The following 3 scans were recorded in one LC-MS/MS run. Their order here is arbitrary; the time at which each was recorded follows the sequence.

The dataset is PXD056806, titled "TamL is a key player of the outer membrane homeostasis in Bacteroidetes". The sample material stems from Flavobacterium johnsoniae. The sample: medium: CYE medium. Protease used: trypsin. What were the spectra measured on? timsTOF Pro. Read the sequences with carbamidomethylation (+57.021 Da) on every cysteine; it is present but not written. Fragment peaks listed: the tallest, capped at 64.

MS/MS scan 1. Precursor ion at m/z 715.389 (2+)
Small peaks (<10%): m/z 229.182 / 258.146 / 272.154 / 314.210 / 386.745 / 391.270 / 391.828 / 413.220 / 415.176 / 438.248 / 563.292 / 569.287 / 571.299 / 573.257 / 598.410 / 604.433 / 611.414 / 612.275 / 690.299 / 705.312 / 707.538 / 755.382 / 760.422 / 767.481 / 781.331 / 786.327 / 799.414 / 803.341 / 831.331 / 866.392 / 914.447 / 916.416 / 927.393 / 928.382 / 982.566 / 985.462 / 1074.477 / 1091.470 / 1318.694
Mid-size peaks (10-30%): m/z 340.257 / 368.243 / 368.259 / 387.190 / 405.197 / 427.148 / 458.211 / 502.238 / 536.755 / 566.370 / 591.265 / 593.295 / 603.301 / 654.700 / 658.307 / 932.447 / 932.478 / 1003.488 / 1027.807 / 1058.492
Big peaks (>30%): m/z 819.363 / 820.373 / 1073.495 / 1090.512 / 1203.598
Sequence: LLLSAINNWEQ[Deamidated]K
Match probability: 0.95
Annotated peaks: 405.197 is y(3); 705.312 is y(5); 819.363 is y(6); 932.447 is y(7); 1003.488 is y(8); 502.238 is y(8)++; 1090.512 is y(9); 1203.598 is y(10); 340.257 is b(3); 611.414 is b(6); 258.146 is y(2)-H2O; 387.190 is y(3)-H2O; 573.257 is y(4)-H2O; 914.447 is y(7)-H2O; 458.211 is y(7)-NH3++; 985.462 is y(8)-H2O; 1073.495 is y(9)-NH3; 536.755 is y(9)-H2O++; 593.295 is y(10)-H2O++; 314.210 is LLS internal
Retention time: 72.0 min

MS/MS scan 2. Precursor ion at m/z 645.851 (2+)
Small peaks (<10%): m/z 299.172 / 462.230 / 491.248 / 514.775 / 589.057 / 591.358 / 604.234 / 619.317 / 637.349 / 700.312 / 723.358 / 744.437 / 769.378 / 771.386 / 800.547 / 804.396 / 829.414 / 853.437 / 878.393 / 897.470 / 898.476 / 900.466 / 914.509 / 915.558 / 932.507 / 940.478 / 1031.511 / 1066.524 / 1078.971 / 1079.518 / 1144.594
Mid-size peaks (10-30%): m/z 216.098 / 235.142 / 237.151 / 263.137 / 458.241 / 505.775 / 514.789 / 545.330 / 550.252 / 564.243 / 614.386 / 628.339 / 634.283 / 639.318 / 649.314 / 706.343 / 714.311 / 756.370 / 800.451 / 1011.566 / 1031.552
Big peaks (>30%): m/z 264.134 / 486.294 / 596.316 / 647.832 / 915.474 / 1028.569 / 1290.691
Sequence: VYLN[Deamidated]GEKPEIK
Match probability: 0.99
Annotated peaks: 486.294 is y(4); 614.386 is y(5); 800.451 is y(7); 915.474 is y(8); 458.241 is y(8)++; 1028.569 is y(9); 514.789 is y(9)++; 596.316 is y(10)++; 263.137 is b(2); 491.248 is b(4); 1031.511 is b(9); 1144.594 is b(10); 897.470 is y(8)-H2O; 505.775 is y(9)-H2O++; 235.142 is a(2); 637.349 is parent-NH3++; 1290.691 is parent
Retention time: 30.9 min

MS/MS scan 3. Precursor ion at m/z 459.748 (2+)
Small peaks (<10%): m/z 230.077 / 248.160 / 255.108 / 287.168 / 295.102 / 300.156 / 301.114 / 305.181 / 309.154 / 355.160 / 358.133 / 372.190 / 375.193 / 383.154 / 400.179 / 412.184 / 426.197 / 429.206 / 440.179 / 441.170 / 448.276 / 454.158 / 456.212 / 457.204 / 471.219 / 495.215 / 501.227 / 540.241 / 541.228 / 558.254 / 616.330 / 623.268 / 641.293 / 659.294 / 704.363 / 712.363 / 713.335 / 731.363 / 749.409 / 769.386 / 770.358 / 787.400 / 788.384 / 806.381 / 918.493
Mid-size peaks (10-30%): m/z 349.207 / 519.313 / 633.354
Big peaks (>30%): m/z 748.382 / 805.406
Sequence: LGN[Deamidated]NAVTTK
Match probability: 0.95
Annotated peaks: 248.160 is y(2); 349.207 is y(3); 448.276 is y(4); 519.313 is y(5); 633.354 is y(6); 748.382 is y(7); 805.406 is y(8); 400.179 is b(4); 471.219 is b(5); 616.330 is y(6)-NH3; 787.400 is y(8)-H2O; 788.384 is y(8)-NH3; 383.154 is b(4)-NH3; 372.190 is a(4); 918.493 is parent; 230.077 is N[Deamidated]N internal; 301.114 is N[Deamidated]NA internal; 358.133 is GN[Deamidated]NA internal
Retention time: 11.2 min